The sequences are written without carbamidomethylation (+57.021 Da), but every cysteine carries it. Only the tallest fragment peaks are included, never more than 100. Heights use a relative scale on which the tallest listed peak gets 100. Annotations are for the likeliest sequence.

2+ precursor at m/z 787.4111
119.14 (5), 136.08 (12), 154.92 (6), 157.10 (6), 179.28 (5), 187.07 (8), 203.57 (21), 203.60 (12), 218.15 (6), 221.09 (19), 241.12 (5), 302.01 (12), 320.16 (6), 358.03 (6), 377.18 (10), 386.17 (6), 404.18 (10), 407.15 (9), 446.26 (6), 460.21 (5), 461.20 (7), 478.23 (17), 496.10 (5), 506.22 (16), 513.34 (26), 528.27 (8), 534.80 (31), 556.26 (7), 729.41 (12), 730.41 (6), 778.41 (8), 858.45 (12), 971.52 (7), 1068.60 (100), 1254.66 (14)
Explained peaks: 1068.60: y10, 534.80: y10^2, 513.34: y5, 221.09: b2, 478.23: a5, 506.22: b5, 1254.66: y12, 136.08: imm Y, 729.41: y7, 858.45: y8, 377.18: b4, 778.41: parent-H2O^2, 187.07: GE internal, 556.26: PLESE internal, 218.15: y2, 157.10: GV internal, 320.16: b3
Possible identities: {"YGVGEPLESEPVVAK": 0.99}
Precursor error: +2.6 ppm | Share of listed intensity explained: 69% | Species: Homo sapiens

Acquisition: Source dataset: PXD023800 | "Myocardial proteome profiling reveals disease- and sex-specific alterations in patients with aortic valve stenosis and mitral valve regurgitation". Taxon: Homo sapiens. The digesting enzyme was trypsin. The technique used to fragment the peptides was HCD.